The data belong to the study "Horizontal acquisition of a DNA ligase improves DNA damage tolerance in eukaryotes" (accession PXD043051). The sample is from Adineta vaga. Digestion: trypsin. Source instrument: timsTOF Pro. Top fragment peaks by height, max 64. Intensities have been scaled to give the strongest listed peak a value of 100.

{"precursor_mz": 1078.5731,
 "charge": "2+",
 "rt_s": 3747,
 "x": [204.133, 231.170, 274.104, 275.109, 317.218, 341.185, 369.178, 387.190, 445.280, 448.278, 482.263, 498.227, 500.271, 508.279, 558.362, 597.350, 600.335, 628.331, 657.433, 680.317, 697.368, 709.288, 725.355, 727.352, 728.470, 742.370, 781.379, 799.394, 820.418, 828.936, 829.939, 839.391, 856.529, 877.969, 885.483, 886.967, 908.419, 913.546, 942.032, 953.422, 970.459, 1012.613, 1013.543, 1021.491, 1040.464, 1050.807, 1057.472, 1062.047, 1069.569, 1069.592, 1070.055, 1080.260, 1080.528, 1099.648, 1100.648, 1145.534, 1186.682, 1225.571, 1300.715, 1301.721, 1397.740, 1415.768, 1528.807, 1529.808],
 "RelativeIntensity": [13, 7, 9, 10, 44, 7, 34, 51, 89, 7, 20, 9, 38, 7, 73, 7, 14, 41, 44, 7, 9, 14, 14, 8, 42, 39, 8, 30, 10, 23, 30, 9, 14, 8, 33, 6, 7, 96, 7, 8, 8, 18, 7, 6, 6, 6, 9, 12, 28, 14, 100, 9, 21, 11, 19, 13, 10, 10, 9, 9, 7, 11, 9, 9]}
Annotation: none
First choice: no peptide assigned